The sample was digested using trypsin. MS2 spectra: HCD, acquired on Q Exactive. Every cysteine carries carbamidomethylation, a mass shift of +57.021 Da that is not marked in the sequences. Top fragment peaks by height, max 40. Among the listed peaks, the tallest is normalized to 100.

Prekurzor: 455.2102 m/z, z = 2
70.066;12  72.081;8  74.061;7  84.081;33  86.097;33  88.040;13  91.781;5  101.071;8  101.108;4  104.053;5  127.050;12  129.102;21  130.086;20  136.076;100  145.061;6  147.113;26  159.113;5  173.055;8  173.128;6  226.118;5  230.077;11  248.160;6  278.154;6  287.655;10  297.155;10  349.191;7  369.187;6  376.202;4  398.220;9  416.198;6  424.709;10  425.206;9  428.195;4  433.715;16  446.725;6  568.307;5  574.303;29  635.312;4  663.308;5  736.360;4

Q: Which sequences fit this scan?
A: GDYPQAMK
Probability correct: 99%

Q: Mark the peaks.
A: [(147.11, "y1"), (278.15, "y2"), (349.19, "y3"), (574.30, "y5"), (287.66, "y5²⁺"), (369.19, "y6²⁺"), (173.06, "b2"), (129.10, "y1-H2O"), (130.09, "y1-NH3"), (145.06, "a2"), (226.12, "int PQ"), (297.16, "int PQA"), (428.20, "int PQAM"), (70.07, "immonium P"), (84.08, "immonium K-NH3"), (88.04, "immonium D"), (101.07, "immonium Q"), (101.11, "immonium K"), (104.05, "immonium M"), (136.08, "immonium Y")]